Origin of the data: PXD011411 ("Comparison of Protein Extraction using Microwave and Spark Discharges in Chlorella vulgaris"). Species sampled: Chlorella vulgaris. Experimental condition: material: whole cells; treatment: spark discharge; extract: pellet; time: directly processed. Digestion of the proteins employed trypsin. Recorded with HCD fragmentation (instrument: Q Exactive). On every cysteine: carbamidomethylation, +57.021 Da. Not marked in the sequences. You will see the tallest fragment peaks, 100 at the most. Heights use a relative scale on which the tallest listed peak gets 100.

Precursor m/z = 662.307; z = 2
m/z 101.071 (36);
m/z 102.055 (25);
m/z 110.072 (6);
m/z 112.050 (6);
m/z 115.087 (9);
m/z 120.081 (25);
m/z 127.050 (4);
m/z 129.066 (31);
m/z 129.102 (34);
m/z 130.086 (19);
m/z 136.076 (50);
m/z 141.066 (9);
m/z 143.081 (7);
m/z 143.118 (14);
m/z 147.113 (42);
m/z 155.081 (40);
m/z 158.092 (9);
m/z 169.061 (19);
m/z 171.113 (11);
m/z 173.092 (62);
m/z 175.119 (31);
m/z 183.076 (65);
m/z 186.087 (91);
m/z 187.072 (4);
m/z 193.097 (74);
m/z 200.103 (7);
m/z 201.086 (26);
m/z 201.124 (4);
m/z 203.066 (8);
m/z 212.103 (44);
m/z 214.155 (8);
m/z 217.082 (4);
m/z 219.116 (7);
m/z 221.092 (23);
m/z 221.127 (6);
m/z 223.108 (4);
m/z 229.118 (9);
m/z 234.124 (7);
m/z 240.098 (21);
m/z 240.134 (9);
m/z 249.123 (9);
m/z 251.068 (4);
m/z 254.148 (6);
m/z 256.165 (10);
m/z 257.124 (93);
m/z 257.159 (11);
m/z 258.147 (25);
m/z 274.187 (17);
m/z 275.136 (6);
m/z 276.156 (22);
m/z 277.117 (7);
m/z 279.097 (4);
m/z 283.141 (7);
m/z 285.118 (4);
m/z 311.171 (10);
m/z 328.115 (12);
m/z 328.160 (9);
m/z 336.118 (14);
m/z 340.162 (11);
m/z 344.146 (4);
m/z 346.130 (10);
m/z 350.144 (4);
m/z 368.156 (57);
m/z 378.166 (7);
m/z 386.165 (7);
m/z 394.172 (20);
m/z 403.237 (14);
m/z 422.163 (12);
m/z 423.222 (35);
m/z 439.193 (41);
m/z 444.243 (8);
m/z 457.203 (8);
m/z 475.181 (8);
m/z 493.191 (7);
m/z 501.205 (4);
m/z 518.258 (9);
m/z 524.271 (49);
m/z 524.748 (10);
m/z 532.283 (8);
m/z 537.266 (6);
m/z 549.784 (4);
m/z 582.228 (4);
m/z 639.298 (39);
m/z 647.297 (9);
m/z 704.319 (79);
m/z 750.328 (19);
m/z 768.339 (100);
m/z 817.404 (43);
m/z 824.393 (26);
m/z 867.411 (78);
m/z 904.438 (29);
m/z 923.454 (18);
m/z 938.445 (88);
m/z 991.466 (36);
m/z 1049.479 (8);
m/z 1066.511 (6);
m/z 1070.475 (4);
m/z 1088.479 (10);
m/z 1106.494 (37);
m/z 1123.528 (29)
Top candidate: EAGQAVEDTFEK
Conf.: 0.99
Also possible: none found
Modifications: none
Elemental formula: C56H86N14O23
Calculated monoisotopic mass: 1322.5990 Da
Share of listed intensity explained: 61%
Bond coverage: 10 of 11
Protein match: HVA22-like protein (D9Q98_004730, A0A9D4TQH2)
Position in protein: 150-161
Neutral mass: 1322.599 Da
Residues the ladder does not order: E1-A2
Fragment assignments:
147.113,y1
276.156,y2
423.222,y3
524.271,y4
639.298,y5
768.339,y6
867.411,y7
938.445,y8
1066.511,y9
1123.528,y10
201.086,b2
386.165,b4
457.203,b5
129.102,y1-H2O
130.086,y1-NH3
258.147,y2-H2O
750.328,y6-H2O
1049.479,y9-NH3
524.748,y9-H2O++
1106.494,y10-NH3
183.076,b2-H2O
240.098,b3-H2O
368.156,b4-H2O
439.193,b5-H2O
102.055,a1
173.092,a2
129.066,int AG
143.118,int AV-CO
158.092,int GQ-CO
171.113,int AV
186.087,int GQ
200.103,int QA
201.124,int VE-CO
217.082,int DT
221.127,int TF-CO
229.118,int VE
249.123,int TF
257.124,int AGQ
277.117,int FE
328.160,int AGQA
344.146,int VED
378.166,int TFE
493.191,int EDTF
101.071,imm(Q)
120.081,imm(F)